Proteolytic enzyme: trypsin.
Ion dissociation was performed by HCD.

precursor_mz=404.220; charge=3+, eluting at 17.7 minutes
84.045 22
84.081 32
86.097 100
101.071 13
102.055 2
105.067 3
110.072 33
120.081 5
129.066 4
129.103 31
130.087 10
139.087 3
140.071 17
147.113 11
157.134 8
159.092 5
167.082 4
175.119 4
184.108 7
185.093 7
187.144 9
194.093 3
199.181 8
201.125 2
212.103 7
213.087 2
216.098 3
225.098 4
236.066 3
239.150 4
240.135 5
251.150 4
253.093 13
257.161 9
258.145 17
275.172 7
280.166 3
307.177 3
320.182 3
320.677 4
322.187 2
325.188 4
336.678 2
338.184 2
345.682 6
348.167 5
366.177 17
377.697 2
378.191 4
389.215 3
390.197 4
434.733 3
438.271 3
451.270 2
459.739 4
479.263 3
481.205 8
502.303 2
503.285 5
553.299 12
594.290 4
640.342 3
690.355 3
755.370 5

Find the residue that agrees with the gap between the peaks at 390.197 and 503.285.
Gap: 113.088 | Match: leucine or isoleucine (L/I) | Residue mass: 113.084

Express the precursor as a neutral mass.
Multiplying (m/z − 1.00728) by 3 gives a neutral mass of 1209.638 Da.

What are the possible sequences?
  QTLIDHLN[+0.9840]QK | 0.98

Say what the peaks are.
84.05 [imm. Q-NH3] | 84.08 [imm. K-NH3] | 86.10 [imm. L/I] | 101.07 [a1] | 110.07 [imm. H] | 129.10 [y1-H2O] | 130.09 [y1-NH3] | 147.11 [y1] | 212.10 [b2-H2O] | 213.09 [b2-NH3] | 225.10 [int(DH-CO)] | 251.15 [int(HL)] | 253.09 [int(DH)] | 257.16 [y2-H2O] | 258.15 [y2-NH3] | 275.17 [y2] | 320.68 [y5++] | 325.19 [b3-H2O] | 345.68 [b6-H2O++] | 366.18 [int(IDH)] | 378.19 [y6++] | 390.20 [y3] | 434.73 [y7++] | 438.27 [b4-H2O] | 459.74 [b8-H2O++] | 479.26 [int(LIDH)] | 481.21 [int(DHLN[+0.9840])] | 503.29 [y4] | 553.30 [b5-H2O] | 640.34 [y5] | 690.36 [b6-H2O] | 755.37 [y6]

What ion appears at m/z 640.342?
The ion observed at m/z 640.342 is y5. It represents the last 5 residues (HLNQK), charge 1+.

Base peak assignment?
The signal at m/z 86.097 is annotated imm. L/I: the immonium ion of leucine or isoleucine.

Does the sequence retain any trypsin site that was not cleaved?
Count: 0.